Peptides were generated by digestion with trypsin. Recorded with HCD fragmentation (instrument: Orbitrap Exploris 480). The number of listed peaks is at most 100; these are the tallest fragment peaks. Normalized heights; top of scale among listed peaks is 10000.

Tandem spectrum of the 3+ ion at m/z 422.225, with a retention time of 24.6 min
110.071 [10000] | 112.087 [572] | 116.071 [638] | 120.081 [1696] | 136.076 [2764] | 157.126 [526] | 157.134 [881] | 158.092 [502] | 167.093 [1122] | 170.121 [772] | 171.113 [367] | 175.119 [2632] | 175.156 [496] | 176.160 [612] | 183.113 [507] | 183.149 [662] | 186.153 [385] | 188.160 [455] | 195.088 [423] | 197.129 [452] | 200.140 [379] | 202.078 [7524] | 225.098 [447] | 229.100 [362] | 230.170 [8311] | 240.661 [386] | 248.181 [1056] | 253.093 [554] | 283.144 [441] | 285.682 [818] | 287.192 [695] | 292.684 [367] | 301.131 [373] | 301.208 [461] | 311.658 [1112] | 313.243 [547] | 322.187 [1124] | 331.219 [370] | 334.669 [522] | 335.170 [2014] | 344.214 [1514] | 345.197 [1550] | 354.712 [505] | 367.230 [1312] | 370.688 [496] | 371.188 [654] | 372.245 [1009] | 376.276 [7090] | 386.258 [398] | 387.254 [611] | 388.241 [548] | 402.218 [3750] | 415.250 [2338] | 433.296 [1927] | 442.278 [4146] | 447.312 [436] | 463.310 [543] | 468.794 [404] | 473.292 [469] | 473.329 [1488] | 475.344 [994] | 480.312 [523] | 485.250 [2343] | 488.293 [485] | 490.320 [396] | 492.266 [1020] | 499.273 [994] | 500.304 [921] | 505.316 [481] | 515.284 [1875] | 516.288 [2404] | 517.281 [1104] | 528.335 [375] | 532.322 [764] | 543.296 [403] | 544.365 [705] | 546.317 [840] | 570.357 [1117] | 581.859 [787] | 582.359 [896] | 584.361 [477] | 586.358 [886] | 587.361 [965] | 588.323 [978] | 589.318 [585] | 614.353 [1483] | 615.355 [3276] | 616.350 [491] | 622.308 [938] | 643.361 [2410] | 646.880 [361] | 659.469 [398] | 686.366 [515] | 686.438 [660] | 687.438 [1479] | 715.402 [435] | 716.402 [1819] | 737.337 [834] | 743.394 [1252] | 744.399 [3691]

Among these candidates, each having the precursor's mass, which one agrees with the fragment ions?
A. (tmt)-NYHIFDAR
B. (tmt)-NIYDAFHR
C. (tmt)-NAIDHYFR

Option: C; peptide: (tmt)-NAIDHYFR. A count of matched b and y ions gives 2 for A, 2 for B and 10 for C.

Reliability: confident, 99%
Ion assignments: y1 (175.119), y2 (322.187), y3 (485.250), y4 (622.308), y4^2 (311.658), y5 (737.337), b1 (344.214), b2 (415.250), b3 (528.335), b4 (643.361), y1-NH3 (158.092), a2 (387.254), imm H (110.071), imm R-NH3 (112.087), imm F (120.081), imm Y (136.076), intact tag (230.170)